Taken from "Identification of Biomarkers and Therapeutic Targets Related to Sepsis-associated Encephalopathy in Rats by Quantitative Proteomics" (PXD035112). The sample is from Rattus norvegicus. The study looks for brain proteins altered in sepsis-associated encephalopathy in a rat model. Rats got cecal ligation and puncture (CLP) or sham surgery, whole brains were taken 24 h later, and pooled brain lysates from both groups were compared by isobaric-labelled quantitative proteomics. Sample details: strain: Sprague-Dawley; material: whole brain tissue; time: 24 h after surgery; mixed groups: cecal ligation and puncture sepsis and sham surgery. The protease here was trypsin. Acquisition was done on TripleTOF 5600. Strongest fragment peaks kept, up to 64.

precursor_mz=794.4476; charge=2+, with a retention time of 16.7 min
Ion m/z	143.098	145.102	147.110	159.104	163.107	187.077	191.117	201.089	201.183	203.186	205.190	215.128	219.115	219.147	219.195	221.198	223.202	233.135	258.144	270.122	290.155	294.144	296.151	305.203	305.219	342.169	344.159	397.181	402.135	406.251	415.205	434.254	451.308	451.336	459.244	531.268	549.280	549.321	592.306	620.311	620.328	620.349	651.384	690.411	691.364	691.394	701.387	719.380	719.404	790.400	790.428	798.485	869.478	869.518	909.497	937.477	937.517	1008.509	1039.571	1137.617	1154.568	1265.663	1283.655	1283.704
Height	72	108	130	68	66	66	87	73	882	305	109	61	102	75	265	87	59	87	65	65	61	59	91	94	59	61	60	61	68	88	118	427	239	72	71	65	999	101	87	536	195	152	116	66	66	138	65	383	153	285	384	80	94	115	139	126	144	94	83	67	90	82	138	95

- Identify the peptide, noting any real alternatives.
  - [+304.2054]-EDAVAFAEK[+304.2054] (99%)

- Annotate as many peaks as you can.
  434.25 b1+, 531.27 b2-H2O+, 549.28 b2+, 620.31 b3+, 691.39 a4+, 701.39 b4-H2O+, 719.38 b4+, 790.43 b5+, 869.52 y5+, 909.50 a6+, 937.48 b6+, 1137.62 y8-NH3+

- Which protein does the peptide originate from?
  NADH dehydrogenase [ubiquinone] iron-sulfur protein 4, mitochondrial (Ndufs4, Q5XIF3), residues 132 to 140.

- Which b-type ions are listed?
  b1, b2, b3, b4, b5 and b6.